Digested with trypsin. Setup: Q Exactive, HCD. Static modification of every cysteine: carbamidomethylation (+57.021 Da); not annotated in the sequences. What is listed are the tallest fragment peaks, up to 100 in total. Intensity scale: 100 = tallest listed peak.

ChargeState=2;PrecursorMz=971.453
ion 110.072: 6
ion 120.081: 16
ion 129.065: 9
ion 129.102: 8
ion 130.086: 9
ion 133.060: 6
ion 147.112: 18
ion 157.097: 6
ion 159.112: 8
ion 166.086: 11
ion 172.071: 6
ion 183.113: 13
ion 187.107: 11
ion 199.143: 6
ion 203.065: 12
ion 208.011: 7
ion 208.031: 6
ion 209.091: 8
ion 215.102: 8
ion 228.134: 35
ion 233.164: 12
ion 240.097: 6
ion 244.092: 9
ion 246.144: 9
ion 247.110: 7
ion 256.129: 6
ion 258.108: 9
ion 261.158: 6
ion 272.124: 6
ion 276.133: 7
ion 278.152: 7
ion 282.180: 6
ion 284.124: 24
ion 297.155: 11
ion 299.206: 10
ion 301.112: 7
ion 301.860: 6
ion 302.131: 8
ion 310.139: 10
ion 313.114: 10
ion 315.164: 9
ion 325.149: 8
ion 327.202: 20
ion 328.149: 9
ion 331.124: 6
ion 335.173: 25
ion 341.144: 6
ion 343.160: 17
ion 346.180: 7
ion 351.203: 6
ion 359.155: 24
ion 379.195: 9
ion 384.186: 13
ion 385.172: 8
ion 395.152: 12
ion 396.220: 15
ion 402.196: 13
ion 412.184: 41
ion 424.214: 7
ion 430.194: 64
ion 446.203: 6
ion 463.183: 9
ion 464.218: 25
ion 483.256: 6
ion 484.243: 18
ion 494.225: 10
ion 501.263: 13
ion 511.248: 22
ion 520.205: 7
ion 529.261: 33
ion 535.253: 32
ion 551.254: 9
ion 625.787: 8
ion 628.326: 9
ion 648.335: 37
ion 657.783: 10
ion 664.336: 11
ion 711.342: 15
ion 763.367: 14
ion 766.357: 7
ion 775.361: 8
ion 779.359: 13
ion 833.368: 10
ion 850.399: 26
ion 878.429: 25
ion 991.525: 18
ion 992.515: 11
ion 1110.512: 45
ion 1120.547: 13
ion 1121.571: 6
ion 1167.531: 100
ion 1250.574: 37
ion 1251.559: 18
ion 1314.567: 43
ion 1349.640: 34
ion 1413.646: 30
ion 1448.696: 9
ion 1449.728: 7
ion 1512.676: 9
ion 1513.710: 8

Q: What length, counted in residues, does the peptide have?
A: Residues: 19.

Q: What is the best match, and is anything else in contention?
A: DSVGAVVM[Oxidation]GPYSDLAEGMK [99%]

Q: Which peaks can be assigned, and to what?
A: 129.065 internal GA; 129.102 y1-18; 130.086 y1-17; 147.112 y1; 157.097 internal VG; 159.112 internal SV-28; 187.107 internal SV; 199.143 internal VV; 203.065 b2; 228.134 internal VGA; 240.097 internal AEG-18; 247.110 internal VM[Oxidation]; 258.108 internal AEG; 278.152 y2; 284.124 b3-18; 302.131 b3; 315.164 internal SVGA; 327.202 internal VGAV; 335.173 y3; 341.144 b4-18; 346.180 internal VVM[Oxidation]; 359.155 b4; 402.196 a5; 412.184 b5-18; 430.194 b5; 446.203 y4-18; 463.183 internal PYSD; 464.218 y4; 501.263 a6; 511.248 b6-18; 529.261 b6; 535.253 y5; 625.787 y12-64^2; 628.326 b7; 648.335 y6; 657.783 y12^2; 763.367 y7; 775.361 b8; 833.368 y8-17; 850.399 y8; 1110.512 y10; 1167.531 y11; 1250.574 y12-64; 1314.567 y12; 1349.640 y13-64; 1413.646 y13; 1448.696 y14-64

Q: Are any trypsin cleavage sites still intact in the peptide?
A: Missed sites: 0.